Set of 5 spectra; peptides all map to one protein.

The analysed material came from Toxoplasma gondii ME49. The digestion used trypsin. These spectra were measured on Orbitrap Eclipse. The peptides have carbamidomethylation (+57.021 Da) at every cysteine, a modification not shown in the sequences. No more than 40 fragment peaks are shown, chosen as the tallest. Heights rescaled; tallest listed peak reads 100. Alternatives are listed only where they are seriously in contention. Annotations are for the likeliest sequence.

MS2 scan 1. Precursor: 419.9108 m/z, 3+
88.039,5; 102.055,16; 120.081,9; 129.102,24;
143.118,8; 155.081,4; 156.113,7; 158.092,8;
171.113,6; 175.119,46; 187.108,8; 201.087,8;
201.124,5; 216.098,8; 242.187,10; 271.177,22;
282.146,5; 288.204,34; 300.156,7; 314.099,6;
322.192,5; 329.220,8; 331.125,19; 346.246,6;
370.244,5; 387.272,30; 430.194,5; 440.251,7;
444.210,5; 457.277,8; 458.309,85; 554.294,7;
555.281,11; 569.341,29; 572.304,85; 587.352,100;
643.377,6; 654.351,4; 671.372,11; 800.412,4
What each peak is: 175.12 [y(1) +R] | 288.20 [y(2) +L] | 387.27 [y(3) +V] | 458.31 [y(4) +A] | 587.35 [y(5) +E] | 242.19 [b(2) +KL] | 329.22 [b(3) +S] | 457.28 [b(4) +Q] | 572.30 [b(5) +D] | 671.37 [b(6) +V] | 800.41 [b(7) +E] | 158.09 [y(1)-NH3] | 271.18 [y(2)-NH3] | 370.24 [y(3)-NH3] | 569.34 [y(5)-H2O] | 440.25 [b(4)-NH3] | 554.29 [b(5)-H2O] | 555.28 [b(5)-NH3] | 654.35 [b(6)-NH3] | 643.38 [a(6)] | 143.12 [internal-AV-CO] | 171.11 [internal-AV] | 201.09 [internal-EA] | 201.12 [internal-LS] | 216.10 [internal-SQ] | 282.15 [internal-VEA-H2O] | 300.16 [internal-VEA] | 331.13 [internal-SQD] | 430.19 [internal-SQDV] | 444.21 [internal-LSQD] | 88.04 [D immonium] | 102.06 [E immonium]
Peptide: KLSQDVEAVLR (confident)

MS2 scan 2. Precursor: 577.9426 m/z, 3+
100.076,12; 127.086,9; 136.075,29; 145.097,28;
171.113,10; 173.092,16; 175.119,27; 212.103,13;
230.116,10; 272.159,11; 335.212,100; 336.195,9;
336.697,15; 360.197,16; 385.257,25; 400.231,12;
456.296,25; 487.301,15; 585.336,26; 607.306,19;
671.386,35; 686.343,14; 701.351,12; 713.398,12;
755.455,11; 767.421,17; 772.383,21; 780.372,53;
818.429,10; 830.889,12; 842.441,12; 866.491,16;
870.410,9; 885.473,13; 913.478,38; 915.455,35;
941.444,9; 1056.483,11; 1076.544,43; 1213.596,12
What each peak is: 175.12 [y(1) +R] | 385.26 [y(3) +PL] | 456.30 [y(4) +A] | 585.34 [y(5) +E] | 713.40 [y(6) +Q] | 842.44 [y(7) +E] | 913.48 [y(8) +A] | 1076.54 [y(9) +Y] | 1213.60 [y(10) +H] | 607.31 [y(10)^2+] | 686.34 [y(12)^2+ +AS] | 780.37 [y(14)^2+ +GM] | 830.89 [y(15)^2+ +T] | 173.09 [b(2) +AT] | 230.12 [b(3) +G] | 212.10 [b(3)-H2O] | 145.10 [a(2)] | 136.08 [Y immonium]
Peptide: ATGMASHYAEQEAPLR (confident)

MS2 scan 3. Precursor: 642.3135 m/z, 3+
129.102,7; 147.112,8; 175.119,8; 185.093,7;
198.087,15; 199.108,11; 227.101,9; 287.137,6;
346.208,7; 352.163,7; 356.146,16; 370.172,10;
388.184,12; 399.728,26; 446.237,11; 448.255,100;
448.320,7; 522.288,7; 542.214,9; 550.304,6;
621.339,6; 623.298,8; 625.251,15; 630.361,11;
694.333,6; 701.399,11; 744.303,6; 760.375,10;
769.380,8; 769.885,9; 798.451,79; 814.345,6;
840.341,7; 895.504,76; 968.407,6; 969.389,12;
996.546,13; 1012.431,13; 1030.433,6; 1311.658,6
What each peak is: 147.11 [y(1) +K] | 346.21 [y(3) +AQ] | 630.36 [y(6) +GQV] | 701.40 [y(7) +A] | 798.45 [y(8) +P] | 399.73 [y(8)^2+] | 895.50 [y(9) +P] | 448.26 [y(9)^2+] | 996.55 [y(10) +T] | 1311.66 [y(13) +EGE] | 769.38 [y(15)^2+ +PE] | 287.14 [b(4)] | 388.18 [b(5) +T] | 1030.43 [b(11)] | 129.10 [y(1)-H2O] | 760.38 [y(15)-H2O^2+] | 198.09 [b(3)-H2O] | 370.17 [b(5)-H2O] | 1012.43 [b(11)-H2O] | 199.11 [internal-TP] | 227.10 [internal-PE] | 356.15 [internal-PEE] | 542.21 [internal-PEEGE] | 550.30 [internal-PPAGQV] | 769.89 [y(15)^2+ isotope]
Peptide: GSAATPEEGETPPAGQVAQK (confident)

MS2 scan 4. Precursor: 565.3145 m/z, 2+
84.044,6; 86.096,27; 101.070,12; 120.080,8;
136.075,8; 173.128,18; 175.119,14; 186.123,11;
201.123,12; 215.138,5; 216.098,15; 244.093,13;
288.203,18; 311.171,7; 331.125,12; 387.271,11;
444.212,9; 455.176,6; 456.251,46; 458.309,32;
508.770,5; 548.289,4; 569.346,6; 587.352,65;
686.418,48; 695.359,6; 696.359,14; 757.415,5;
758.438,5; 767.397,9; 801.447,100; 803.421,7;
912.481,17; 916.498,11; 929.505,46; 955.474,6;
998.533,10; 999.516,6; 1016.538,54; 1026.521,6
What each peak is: 175.12 [y(1) +R] | 288.20 [y(2) +L] | 387.27 [y(3) +V] | 458.31 [y(4) +A] | 587.35 [y(5) +E] | 686.42 [y(6) +V] | 801.45 [y(7) +D] | 929.51 [y(8) +Q] | 1016.54 [y(9) +S] | 508.77 [y(9)^2+] | 201.12 [b(2) +LS] | 444.21 [b(4) +QD] | 569.35 [y(5)-H2O] | 912.48 [y(8)-NH3] | 456.25 [y(8)-H2O^2+] | 998.53 [y(9)-H2O] | 999.52 [y(9)-NH3] | 311.17 [b(3)-H2O] | 173.13 [a(2)] | 216.10 [internal-SQ] | 244.09 [internal-QD] | 331.13 [internal-SQD] | 84.04 [E-H2O immonium] | 86.10 [L/I immonium] | 101.07 [Q immonium]
Peptide: LSQDVEAVLR (confident)

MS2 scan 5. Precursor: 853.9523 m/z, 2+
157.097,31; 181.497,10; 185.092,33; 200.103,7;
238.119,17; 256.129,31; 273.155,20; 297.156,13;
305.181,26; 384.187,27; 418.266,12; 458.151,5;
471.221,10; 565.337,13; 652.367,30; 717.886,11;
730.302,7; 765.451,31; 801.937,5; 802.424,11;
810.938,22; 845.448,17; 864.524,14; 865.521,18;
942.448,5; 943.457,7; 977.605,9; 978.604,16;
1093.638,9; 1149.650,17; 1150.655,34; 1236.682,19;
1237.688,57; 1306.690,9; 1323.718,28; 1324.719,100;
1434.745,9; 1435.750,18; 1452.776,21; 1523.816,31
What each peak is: 305.18 [y(3) +GTK] | 418.27 [y(4) +L] | 565.34 [y(5) +F] | 652.37 [y(6) +S] | 765.45 [y(7) +L] | 864.52 [y(8) +V] | 977.61 [y(9) +L] | 1149.65 [y(11) +GD] | 1236.68 [y(12) +S] | 1323.72 [y(13) +S] | 185.09 [b(2) +SP] | 256.13 [b(3) +A] | 384.19 [b(4) +Q] | 471.22 [b(5) +S] | 730.30 [b(8) +SGD] | 942.45 [b(10) +LV] | 1306.69 [y(13)-NH3] | 1434.75 [y(14)-NH3] | 717.89 [y(14)-NH3^2+] | 238.12 [b(3)-H2O] | 157.10 [a(2)] | 845.45 [prec-NH3^2+] | 200.10 [internal-AQ] | 297.16 [internal-PAQ]
Peptide: SPAQSSGDLVLSFLGTK (confident)

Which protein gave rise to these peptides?
FUSE-binding protein 2 / KH-type splicing regulatory protein (FUBP2, A0A125YI48).

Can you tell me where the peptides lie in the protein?
GSAATPEEGETPPAGQVAQK (7-26), ATGMASHYAEQEAPLR (99-114), KLSQDVEAVLR (138-148), LSQDVEAVLR (139-148), SPAQSSGDLVLSFLGTK (644-660).

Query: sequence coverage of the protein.
The peptides include 64 of the 941 residues of the protein (7%).